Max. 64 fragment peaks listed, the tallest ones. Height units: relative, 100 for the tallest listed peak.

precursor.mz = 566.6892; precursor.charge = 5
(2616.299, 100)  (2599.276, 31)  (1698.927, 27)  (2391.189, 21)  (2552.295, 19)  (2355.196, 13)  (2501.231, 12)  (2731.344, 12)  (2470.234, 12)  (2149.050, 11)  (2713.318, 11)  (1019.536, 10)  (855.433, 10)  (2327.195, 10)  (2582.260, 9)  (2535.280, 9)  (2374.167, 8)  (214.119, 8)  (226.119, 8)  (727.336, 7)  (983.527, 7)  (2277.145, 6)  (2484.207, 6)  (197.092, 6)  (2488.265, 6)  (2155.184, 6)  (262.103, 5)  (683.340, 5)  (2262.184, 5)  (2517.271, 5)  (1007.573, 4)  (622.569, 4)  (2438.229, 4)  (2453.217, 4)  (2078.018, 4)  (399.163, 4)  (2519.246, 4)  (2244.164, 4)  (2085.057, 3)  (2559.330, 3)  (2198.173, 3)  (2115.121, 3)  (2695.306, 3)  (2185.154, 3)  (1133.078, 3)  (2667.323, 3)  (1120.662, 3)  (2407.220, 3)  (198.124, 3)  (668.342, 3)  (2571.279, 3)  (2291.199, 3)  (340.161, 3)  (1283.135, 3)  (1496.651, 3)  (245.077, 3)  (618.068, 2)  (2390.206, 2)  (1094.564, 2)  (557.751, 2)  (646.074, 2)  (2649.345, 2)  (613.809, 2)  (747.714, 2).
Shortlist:
1. VNPQNKAARLQISM(+15.99)C(+47.98)QKKAKEHNE | fairly confident
Chemical formula: C115H197N39O40S2
Mass error: +2.6 ppm
Intensity explained: 61%
Interpreted peaks: b2-NH3 (197.092); int(PQ-CO) (198.124); b2 (214.119); int(PQ) (226.119); y2-NH3 (245.077); y2 (262.103); int(NPQ) (340.161); y3 (399.163); y6 (727.336); y7 (855.433); y8 (983.527); y9-NH3 (1094.564); y12 (1496.651); y17 (2078.018); b18-H2O (2085.057); y18 (2149.050); y19 (2277.145); y20-CH4SO (2327.195); y20-NH3 (2374.167); y20 (2391.189); y21-H2O (2501.231); y21 (2519.246); y22-CH4SO (2552.295); y22-NH3 (2599.276); y22 (2616.299); y23-NH3 (2713.318)

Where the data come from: The sample was taken from Homo sapiens. The study maps phosphorylation sites on recombinant human Sgk3 kinase purified from two expression hosts, insect Sf9 cells and human HEK 293T cells, to check stimulation loop, turn motif and hydrophobic motif phosphorylation. Each purified protein was digested with GluC and analysed by LC-MS/MS. Sample conditions: strain: HEK 293T cells (expression host); material: purified recombinant Sgk3 protein; extract: GluC digest. The protein sample was treated with Glu-C for digestion. Tandem mass spectra were obtained on Q Exactive. Processing: isotope clusters collapsed and converted to charge 1; other peaks left as measured.